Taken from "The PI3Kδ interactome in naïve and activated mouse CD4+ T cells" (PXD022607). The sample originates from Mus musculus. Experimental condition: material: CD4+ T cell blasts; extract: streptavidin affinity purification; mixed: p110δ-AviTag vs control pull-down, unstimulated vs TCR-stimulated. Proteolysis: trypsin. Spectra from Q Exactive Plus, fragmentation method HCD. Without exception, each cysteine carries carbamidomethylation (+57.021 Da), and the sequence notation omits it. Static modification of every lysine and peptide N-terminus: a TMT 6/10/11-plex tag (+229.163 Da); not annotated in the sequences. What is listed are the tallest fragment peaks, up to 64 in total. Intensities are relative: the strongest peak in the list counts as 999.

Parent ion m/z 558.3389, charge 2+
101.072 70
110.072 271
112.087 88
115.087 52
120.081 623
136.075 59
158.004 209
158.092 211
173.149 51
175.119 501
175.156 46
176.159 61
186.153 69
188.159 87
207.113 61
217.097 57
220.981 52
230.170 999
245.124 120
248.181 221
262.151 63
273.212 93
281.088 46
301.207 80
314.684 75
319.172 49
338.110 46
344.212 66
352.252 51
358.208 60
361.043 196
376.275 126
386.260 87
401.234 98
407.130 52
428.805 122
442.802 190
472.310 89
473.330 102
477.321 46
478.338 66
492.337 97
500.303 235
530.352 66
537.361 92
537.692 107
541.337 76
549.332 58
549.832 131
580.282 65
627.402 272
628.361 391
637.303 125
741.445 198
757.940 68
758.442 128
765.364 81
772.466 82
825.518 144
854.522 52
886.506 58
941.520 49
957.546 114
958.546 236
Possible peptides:
  NGVQLLSR	almost certain, 99%
Molecular formula: C45[13C]4H87N14[15N]O14
Error: -2.6 ppm
Intensity explained: 41%
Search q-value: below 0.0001
Protein: RNA polymerase-associated protein CTR9 homolog (Ctr9, Q62018)
Order not shown by the fragments: none
What each peak is: tag ion (230.17); y1 (175.12); b4 (628.36); b3 (500.30); y1-NH3 (158.09); b5 (741.45); p-NH3++ (549.83); y2-NH3 (245.12); b2 (401.23); a3 (472.31); imm. R-NH3 (112.09); y7 (772.47); imm. Q (101.07); b1 (344.21); y2 (262.15); y3-NH3 (358.21); p-H2O++ (549.33); b6 (854.52)